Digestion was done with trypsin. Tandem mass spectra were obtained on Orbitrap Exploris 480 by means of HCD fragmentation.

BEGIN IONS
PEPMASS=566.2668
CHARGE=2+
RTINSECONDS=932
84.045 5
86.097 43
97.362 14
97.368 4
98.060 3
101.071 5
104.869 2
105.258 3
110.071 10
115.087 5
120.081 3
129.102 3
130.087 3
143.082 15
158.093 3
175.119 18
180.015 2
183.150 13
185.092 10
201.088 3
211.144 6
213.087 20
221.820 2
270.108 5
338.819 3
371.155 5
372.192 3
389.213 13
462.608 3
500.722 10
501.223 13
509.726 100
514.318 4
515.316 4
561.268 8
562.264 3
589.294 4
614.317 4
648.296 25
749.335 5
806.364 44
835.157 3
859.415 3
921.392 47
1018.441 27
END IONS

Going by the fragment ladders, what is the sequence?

The 2+ precursor ion, m/z 566.2668, has neutral mass 1130.519 Da.

We read the y series from the C-terminus, starting from water plus a proton (19.018):
y1 175.119: +156.101 = R
y3 389.213: +214.094 = maybe D + V; order not shown
y5 561.268: +172.055 = maybe D + G; order not shown
y6 648.296: +87.028 = S
y7 749.335: +101.039 = T
y8 806.364: +57.029 = G
y9 921.392: +115.028 = D
y10 1018.441: +97.049 = P
Last y ion to whole peptide (MH+): 113.09 = L/I

Reading, N- to C-terminus: LPDGTS[gap 172.055][gap 214.094]R (unresolved stretches are given as masses). Each L may be isoleucine.

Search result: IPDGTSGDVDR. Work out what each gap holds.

172.055: GD, 172.048 by calculation
214.094: VD, 214.095 by calculation
The whole peptide comes to 1130.520 Da, against 1130.519 measured.

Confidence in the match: secure
Annotation:
- 509.726: y10^2
- 921.392: y9
- 806.364: y8
- 86.097: imm(L/I)
- 1018.441: y10
- 648.296: y6
- 213.087: int. PD
- 175.119: y1
- 389.213: y3
- 183.150: a2
- 185.092: int. PD-28
- 500.722: y10-18^2
- 561.268: y5
- 211.144: b2
- 749.335: y7
- 371.155: int. PDGT
- 270.108: int. PDG
- 372.192: y3-17
- 158.093: y1-17